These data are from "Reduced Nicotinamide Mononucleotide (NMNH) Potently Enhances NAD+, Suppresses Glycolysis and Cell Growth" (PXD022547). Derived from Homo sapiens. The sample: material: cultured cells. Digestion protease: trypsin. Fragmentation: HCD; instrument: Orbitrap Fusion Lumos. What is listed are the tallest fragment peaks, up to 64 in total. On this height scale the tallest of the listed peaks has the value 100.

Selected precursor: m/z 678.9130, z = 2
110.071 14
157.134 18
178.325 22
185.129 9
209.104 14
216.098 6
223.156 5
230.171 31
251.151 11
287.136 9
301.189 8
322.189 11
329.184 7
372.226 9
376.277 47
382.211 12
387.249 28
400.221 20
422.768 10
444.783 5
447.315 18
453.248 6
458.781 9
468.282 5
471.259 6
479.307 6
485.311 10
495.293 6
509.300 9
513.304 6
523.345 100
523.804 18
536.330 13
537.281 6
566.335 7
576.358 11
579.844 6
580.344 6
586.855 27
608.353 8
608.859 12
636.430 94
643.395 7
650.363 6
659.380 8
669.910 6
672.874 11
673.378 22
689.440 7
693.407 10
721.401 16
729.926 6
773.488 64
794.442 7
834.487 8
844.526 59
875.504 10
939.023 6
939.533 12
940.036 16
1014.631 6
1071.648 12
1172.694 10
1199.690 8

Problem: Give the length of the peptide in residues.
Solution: The peptide is 11 residues long.

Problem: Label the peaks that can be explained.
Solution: y1 +K[TMT6plex] 376.277, y2 +F 523.345, y3 +L 636.430, y4 +H 773.488, y5 +A 844.526, y5++ 422.768, y6++ +I 479.307, y7 +G 1014.631, y8 +G 1071.648, y8++ 536.330, y9 +T 1172.694, y9++ 586.855, y10++ +L 643.395, b2 +AL 185.129, b5 +TGG 400.221, b6 +I 513.304, b8 +AH 721.401, b9 +L 834.487, b5-H2O 382.211, b6-H2O 495.293, b7-H2O 566.335, a2 157.134, a5 372.226, a6 485.311, a8 693.407, precursor-H2O++ 669.910, internal AH 209.104, internal TGG 216.098, internal HL-CO 223.156, internal HL 251.151, internal IAH 322.189, internal LTGG 329.184, imm(H) 110.071, cleaved tag 230.171

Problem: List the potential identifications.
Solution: ALTGGIAHLFK[TMT6plex]
ID confidence: 0.99

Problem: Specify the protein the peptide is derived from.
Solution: Dihydrolipoyl dehydrogenase, mitochondrial (DLD, P09622), residues 133 to 143.

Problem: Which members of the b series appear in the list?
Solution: b2, b5, b6, b8 and b9.

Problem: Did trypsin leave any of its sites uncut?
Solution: No.